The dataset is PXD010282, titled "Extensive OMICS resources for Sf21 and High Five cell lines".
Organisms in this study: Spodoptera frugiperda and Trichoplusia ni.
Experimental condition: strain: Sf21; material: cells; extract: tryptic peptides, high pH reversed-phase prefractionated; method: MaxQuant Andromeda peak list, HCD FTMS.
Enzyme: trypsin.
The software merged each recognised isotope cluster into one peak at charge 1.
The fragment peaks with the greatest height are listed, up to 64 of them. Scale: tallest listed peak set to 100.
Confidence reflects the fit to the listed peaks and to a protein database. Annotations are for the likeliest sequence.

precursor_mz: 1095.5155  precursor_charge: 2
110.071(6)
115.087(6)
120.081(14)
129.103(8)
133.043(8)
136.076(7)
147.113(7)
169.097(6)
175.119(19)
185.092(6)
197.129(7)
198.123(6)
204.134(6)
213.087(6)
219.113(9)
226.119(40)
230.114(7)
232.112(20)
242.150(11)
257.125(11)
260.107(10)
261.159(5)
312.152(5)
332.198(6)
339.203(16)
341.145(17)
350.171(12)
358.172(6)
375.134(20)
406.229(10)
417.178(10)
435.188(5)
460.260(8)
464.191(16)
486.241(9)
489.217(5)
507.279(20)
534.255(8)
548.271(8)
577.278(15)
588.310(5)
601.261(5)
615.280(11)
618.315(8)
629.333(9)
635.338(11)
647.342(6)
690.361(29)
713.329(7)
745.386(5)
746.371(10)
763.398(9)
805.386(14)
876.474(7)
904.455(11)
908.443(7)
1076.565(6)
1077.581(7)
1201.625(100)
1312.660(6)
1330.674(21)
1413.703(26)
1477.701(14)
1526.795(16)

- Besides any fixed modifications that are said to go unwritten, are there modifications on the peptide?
  Yes, the peptide bears carbamidomethylation on C1, oxidation on M7 and carbamidomethylation on C16.

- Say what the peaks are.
  175.119 (y1), 464.191 (y3), 577.278 (y4), 690.361 (y5), 805.386 (y6), 904.455 (y7), 1201.625 (y10), 1330.674 (y11), 1477.701 (y12), 260.107 (b2), 375.134 (b3), 713.329 (b6), 1312.660 (y11-H2O), 1413.703 (y12-CH4SO), 1526.795 (y13-CH4SO), 133.043 (a1), 232.112 (a2), 185.092 (int. PS), 198.123 (int. PQ-CO), 213.087 (int. DP), 226.119 (int. PQ), 242.150 (int. QL), 339.203 (int. PQL), 341.145 (int. DPQ), 486.241 (int. PQLM[+15.9949]), 615.280 (int. PQLM[+15.9949]E)

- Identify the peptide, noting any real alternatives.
  C[+57.0215]VDPQLM[+15.9949]EPSIVDIIC[+57.0215]ER
Conf.: near certain

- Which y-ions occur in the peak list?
  y1, y3, y4, y5, y6, y7, y10, y11 and y12.

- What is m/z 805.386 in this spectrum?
  m/z 805.386 is labelled y6, which refers to the last 6 residues (DIICER), charge 1+.

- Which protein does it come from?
  Vacuolar protein sorting-associated protein 51 homolog (SFRICE_009897, A0A2H1WXU1, Spodoptera frugiperda), residues 684 to 701; the same sequence is also encoded elsewhere (other genes: 2).